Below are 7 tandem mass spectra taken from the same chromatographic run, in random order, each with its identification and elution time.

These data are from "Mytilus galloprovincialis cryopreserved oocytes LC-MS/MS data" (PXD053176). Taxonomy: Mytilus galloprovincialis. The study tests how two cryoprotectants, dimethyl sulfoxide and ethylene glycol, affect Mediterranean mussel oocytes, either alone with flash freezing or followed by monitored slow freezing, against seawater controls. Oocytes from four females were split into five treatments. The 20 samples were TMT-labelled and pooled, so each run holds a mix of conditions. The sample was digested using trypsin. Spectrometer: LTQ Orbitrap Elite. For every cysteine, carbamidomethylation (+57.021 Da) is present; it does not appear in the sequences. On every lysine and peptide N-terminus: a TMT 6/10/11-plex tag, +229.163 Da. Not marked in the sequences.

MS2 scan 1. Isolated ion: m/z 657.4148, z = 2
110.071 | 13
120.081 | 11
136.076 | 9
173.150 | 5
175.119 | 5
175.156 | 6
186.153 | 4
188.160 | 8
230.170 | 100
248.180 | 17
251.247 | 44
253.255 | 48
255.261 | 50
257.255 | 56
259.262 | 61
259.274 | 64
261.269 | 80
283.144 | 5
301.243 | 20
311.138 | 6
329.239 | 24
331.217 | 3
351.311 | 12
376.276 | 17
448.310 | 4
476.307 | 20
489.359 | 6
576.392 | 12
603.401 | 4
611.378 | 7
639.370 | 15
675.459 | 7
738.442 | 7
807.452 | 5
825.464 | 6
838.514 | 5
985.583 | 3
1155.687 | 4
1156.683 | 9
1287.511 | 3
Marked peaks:
- imm F, 120.081
- imm Y, 136.076
- tag ion, 230.170
- a1, 301.243
- b1, 329.239
- y1, 376.276
- a2, 448.310
- b2, 476.307
- y2, 489.359
- y3, 576.392
- a3, 611.378
- b3, 639.370
- y4, 675.459
- b4, 738.442
- b5-H2O, 807.452
- b5, 825.464
- y6, 985.583
Peptide: VFYVSLK
Probability: 0.99
Recorded at 138.5 min

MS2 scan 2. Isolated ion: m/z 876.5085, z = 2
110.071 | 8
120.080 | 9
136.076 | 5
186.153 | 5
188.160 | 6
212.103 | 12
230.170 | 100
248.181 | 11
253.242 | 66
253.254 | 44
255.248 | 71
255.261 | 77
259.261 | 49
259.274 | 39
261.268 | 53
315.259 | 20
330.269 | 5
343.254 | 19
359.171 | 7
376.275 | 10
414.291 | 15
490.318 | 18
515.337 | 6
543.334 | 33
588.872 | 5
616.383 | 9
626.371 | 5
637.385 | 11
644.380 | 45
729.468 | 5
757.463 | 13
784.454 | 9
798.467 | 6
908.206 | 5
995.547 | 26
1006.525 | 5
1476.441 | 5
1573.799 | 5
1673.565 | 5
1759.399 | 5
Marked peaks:
- imm F, 120.080
- tag ion, 230.170
- a1, 315.259
- b1, 343.254
- internal PNF, 359.171
- y1, 376.275
- b2, 414.291
- y2, 490.318
- a3, 515.337
- b3, 543.334
- a4, 616.383
- b4-H2O, 626.371
- y3, 637.385
- b4, 644.380
- a5, 729.468
- b5, 757.463
- y4, 784.454
- y6, 995.547
Peptide: LAETLPNFFNK
Probability: 0.99
Recorded at 163.1 min

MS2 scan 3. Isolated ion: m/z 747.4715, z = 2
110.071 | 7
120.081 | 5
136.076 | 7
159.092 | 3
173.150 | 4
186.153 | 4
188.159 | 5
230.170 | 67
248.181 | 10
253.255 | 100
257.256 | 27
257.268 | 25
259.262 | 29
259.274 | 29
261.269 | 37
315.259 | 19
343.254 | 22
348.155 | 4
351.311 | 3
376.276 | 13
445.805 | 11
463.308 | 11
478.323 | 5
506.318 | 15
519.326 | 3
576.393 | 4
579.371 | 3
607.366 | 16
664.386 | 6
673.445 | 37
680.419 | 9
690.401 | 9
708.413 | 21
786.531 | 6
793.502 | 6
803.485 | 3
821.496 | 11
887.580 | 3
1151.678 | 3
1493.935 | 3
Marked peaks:
- imm Y, 136.076
- tag ion, 230.170
- a1, 315.259
- b1, 343.254
- y1, 376.276
- y2, 463.308
- a2, 478.323
- b2, 506.318
- y3, 576.393
- a3, 579.371
- b3, 607.366
- y4, 673.445
- a4, 680.419
- b4-H2O, 690.401
- b4, 708.413
- y5, 786.531
- a5, 793.502
- b5-H2O, 803.485
- b5, 821.496
- y6, 887.580
- y8, 1151.678
- precursor, 1493.935
Peptide: LYTTLPLSK
Probability: 0.99
Recorded at 134.2 min

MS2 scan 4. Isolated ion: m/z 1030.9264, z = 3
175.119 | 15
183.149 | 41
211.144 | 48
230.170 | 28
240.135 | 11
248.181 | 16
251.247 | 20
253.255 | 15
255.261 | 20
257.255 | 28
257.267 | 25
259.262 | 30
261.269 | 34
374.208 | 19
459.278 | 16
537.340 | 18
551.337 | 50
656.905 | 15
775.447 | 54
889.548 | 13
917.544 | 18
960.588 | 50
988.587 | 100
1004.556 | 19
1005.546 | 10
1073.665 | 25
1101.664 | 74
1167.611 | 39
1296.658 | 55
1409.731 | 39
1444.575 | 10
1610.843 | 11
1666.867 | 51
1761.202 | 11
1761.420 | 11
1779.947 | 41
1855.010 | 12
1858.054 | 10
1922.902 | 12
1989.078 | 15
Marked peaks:
- y1, 175.119
- internal LP-CO, 183.149
- internal LP, 211.144
- tag ion, 230.170
- internal PLY, 374.208
- b4^2, 459.278
- b6^2, 551.337
- y6, 775.447
- b13-NH3^2, 889.548
- b4, 917.544
- a5, 960.588
- b5, 988.587
- y8, 1004.556
- a6, 1073.665
- b6, 1101.664
- y9, 1167.611
- y10, 1296.658
- y11, 1409.731
- y14, 1666.867
- y15, 1779.947
Peptide: KENSALPILGSLIEYTQPLYVQR
Probability: 0.99
Recorded at 186.0 min

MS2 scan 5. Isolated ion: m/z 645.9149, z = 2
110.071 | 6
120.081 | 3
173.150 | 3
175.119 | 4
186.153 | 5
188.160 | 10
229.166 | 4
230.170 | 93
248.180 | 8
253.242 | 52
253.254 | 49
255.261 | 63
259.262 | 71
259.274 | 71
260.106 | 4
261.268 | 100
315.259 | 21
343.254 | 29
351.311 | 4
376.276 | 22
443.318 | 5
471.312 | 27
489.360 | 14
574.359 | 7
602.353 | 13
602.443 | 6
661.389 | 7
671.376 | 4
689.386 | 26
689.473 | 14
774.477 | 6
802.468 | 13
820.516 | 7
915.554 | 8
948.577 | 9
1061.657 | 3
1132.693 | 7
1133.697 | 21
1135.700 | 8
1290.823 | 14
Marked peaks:
- tag ion, 230.170
- a1, 315.259
- b1, 343.254
- y1, 376.276
- a2, 443.318
- b2, 471.312
- y2, 489.360
- a3, 574.359
- b3, 602.353
- y3, 602.443
- a4, 661.389
- b4-H2O, 671.376
- b4, 689.386
- y4, 689.473
- a5, 774.477
- b5, 802.468
- y5, 820.516
- b6, 915.554
- y6, 948.577
- precursor, 1290.823
Peptide: LQMSLLK
Probability: 0.99
Recorded at 131.4 min

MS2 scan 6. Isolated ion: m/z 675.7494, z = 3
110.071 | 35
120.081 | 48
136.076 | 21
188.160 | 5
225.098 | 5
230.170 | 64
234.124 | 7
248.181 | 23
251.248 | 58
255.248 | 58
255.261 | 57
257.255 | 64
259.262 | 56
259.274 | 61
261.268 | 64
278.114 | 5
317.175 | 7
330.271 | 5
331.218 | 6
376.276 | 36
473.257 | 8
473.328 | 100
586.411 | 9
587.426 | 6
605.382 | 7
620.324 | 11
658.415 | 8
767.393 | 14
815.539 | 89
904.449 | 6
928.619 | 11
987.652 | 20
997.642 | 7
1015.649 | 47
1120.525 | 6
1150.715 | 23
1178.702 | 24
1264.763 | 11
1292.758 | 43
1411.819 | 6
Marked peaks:
- imm F, 120.081
- imm Y, 136.076
- tag ion, 230.170
- y1, 376.276
- y2, 473.328
- y3, 586.411
- b1, 587.426
- b3, 815.539
- b4, 928.619
- a5, 987.652
- b5-H2O, 997.642
- b5, 1015.649
- a6, 1150.715
- b6, 1178.702
- a7, 1264.763
- b7, 1292.758
Peptide: KLDLSYNFLPK
Probability: 0.99
Recorded at 140.1 min

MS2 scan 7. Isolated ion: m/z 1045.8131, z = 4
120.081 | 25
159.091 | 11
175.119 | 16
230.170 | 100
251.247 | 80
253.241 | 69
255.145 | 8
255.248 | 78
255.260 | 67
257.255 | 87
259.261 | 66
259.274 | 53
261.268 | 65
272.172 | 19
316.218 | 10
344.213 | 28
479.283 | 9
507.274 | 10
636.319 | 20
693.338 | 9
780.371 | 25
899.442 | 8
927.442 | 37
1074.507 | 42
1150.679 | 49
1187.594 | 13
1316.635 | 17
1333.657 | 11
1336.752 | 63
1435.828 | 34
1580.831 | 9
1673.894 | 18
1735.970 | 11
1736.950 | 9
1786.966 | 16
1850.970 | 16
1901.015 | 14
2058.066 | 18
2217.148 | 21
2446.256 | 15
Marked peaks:
- imm F, 120.081
- imm W, 159.091
- y1, 175.119
- tag ion, 230.170
- y2-NH3, 255.145
- y2, 272.172
- a1, 316.218
- b1, 344.213
- y10^3, 479.283
- b2, 507.274
- b3, 636.319
- b4, 693.338
- b5, 780.371
- a6, 899.442
- b6, 927.442
- b7, 1074.507
- y8, 1150.679
- b8, 1187.594
- b9, 1316.635
- y9, 1336.752
- y10, 1435.828
- b10, 1673.894
- y13, 1735.970
- b11, 1786.966
- b12, 1901.015
- b16, 2217.148
Peptide: NYEGSFFLEKLNTGASIDSNVVWSSKSFLPR
Probability: 0.99
Recorded at 179.7 min